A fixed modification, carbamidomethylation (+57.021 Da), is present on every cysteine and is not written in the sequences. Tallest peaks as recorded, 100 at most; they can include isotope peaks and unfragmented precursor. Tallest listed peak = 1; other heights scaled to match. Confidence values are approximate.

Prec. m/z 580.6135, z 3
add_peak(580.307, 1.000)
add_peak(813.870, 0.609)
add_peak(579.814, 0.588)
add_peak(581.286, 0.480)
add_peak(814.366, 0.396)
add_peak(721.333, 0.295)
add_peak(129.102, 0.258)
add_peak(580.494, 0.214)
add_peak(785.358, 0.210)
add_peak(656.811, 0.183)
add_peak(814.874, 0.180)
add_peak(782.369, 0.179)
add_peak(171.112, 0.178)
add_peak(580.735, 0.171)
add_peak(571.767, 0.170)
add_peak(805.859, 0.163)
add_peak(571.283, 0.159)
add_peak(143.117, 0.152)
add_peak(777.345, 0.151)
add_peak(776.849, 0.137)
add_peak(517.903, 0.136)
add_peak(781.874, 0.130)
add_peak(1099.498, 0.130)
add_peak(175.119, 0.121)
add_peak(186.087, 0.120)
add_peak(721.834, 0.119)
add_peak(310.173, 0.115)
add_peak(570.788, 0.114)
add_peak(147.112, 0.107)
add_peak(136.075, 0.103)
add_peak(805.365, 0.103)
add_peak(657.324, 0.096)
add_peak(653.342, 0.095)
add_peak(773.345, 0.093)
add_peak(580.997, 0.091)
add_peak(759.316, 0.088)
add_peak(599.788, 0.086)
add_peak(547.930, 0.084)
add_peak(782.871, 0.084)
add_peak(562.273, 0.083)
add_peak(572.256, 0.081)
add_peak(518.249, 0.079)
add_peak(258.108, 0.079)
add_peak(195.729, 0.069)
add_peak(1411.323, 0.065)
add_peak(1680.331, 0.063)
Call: LGQENVQEKM[Oxidation]EQYK (confident, 99%)
PTMs: oxidation on M10; Elemental formula: C73H118N20O27S; Error: -0.5 ppm; Backbone bonds with an ion: 8 of 13; From protein: Spindle-defective protein 5 (spd-5, P91349); Location: 113-126; Protein's organism: Caenorhabditis elegans; Measured neutral mass: 1738.819 Da; Order not fixed by the main ion series: Q7-Q12
Interpreted peaks:
129.102,y1-18
136.075,imm(Y)
143.117,a2
147.112,y1
171.112,b2
186.087,int. GQ
258.108,int. QE
310.173,y2
599.788,y9(2+)
656.811,y10(2+)
721.333,y11(2+)
721.834,y11(2+)+i
776.849,y12-17(2+)
777.345,y12-17(2+)+i
781.874,y13-64(2+)
782.369,y13-64(2+)+i
782.871,y13-64(2+)+2i
785.358,y12(2+)
805.365,y13-17(2+)
813.870,y13(2+)
814.366,y13(2+)+i
814.874,y13(2+)+2i
1099.498,y8

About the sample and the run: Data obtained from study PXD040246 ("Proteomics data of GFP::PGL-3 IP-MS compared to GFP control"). Sample source (organism): Caenorhabditis elegans. Sample details: material: embryos; treatment: heat stress (26 °C); extract: GFP-Trap immunoprecipitation. Protease used: trypsin. Spectra were acquired by HCD fragmentation; the instrument was Orbitrap Exploris 480.